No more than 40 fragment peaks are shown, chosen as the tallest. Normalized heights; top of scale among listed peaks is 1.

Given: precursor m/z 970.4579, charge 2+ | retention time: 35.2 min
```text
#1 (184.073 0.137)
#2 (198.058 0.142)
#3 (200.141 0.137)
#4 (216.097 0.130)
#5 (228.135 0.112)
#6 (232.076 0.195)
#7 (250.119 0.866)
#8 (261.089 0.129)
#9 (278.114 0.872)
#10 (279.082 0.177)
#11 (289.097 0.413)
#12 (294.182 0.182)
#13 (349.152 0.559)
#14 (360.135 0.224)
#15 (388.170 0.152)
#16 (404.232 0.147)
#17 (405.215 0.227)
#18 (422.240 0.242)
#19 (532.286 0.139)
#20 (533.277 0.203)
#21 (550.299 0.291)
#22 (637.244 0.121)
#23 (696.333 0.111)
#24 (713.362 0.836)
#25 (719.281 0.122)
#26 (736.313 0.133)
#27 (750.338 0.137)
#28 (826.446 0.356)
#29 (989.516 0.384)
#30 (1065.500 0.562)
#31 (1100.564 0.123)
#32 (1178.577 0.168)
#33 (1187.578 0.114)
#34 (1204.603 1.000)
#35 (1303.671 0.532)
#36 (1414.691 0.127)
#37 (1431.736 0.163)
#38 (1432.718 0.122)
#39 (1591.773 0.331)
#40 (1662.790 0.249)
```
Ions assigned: y2 at 294.18 | y3 at 422.24 | y4 at 550.30 | y5 at 713.36 | y6 at 826.45 | y7 at 989.52 | y9 at 1204.60 | y10 at 1303.67 | y11 at 1431.74 | y12 at 1591.77 | y13 at 1662.79 | b2 at 278.11 | b3 at 349.15 | b5 at 637.24 | b6 at 736.31 | y3-H2O at 404.23 | y3-NH3 at 405.22 | y4-H2O at 532.29 | y4-NH3 at 533.28 | y5-NH3 at 696.33 | y9-NH3 at 1187.58 | y11-NH3 at 1414.69 | b2-NH3 at 261.09 | b6-NH3 at 719.28 | a2 at 250.12 | QV-CO internal at 200.14 | SQ internal at 216.10 | QV internal at 228.14 | AC(+57.02) internal at 232.08 | C(+57.02)Q internal at 289.10 | AC(+57.02)Q internal at 360.14
Top candidate: NYAC(+57.02)QVSQYIYQQFK
Certainty: 0.99
PTMs: carbamidomethylation on C4 | Formula: C88H126N22O26S | Mass error: +4.0 ppm | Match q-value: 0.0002

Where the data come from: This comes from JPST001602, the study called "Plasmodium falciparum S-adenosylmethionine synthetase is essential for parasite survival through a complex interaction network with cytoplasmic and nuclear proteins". Conditions of this sample: organism: Plasmodium falciparum; strain: NF54; extract: streptavidin pull-down of biotinylated proteins; method: nanoLC-MS/MS Orbitrap Exploris 480 DDA positive mode. Proteins were proteolysed with trypsin. Fragmentation used: HCD.